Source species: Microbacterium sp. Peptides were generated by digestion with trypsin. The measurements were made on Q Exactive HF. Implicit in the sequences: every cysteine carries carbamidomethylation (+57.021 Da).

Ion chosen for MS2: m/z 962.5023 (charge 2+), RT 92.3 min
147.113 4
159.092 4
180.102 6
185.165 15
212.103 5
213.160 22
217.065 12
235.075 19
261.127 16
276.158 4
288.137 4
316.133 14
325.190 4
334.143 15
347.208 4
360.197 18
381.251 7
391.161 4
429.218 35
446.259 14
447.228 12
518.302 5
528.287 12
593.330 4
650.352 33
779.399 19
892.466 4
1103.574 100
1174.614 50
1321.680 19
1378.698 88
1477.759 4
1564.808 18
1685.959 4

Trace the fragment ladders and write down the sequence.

The precursor sits at m/z 962.5023 with charge 2+, so the neutral mass is 1922.990 Da.

In the y series, reading runs from the C-terminus and begins at water plus a proton (19.018):
y1 147.113: +128.095 = K
y2 276.158: +129.045 = E
y4 446.259: +170.101 = a gap that could be A + V, or G + L/I
y5 593.330: +147.071 = F
y6 650.352: +57.022 = G
y7 779.399: +129.047 = E
y8 892.466: +113.067 = L/I
y10 1103.574: +211.108 = a gap that could be N + P
y11 1174.614: +71.040 = A
y12 1321.680: +147.066 = F
y13 1378.698: +57.018 = G
y14 1477.759: +99.061 = V
y15 1564.808: +87.049 = S
The whole peptide (MH+) lies 359.19 above the last y ion, matching an unassigned stretch

b ions in order from the N-terminus, measured from a proton (1.007):
b2 213.160: +212.153 = a gap that could be L/I + V
b3 360.197: +147.037 = M(+15.99)
b4 447.228: +87.031 = S

What the steps support is [212.153]M(+15.99)SVGFA[211.108]LEGF[170.101]EK; they leave the rest open. L = Leu or Ile.

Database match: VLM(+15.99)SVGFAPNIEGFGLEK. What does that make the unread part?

- VL: calculated 212.152, observed 212.153
- PN: calculated 211.096, observed 211.108
- GL: calculated 170.106, observed 170.101
Calculated mass 1922.981 Da; observed 1922.990 Da.

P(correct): 0.99
Interpreted peaks:
- y1, 147.113
- a2, 185.165
- internal PN, 212.103
- b2, 213.160
- internal M(+15.99)S-H2O, 217.065
- internal M(+15.99)S, 235.075
- internal LM(+15.99), 261.127
- y2, 276.158
- internal M(+15.99)SV-H2O, 316.133
- internal PNI, 325.190
- internal M(+15.99)SV, 334.143
- b3, 360.197
- internal EGFG, 391.161
- b4-H2O, 429.218
- y4, 446.259
- b4, 447.228
- b5-H2O, 528.287
- y5, 593.330
- y6, 650.352
- y7, 779.399
- y8, 892.466
- y10, 1103.574
- y11, 1174.614
- y12, 1321.680
- y13, 1378.698
- y14, 1477.759
- y15, 1564.808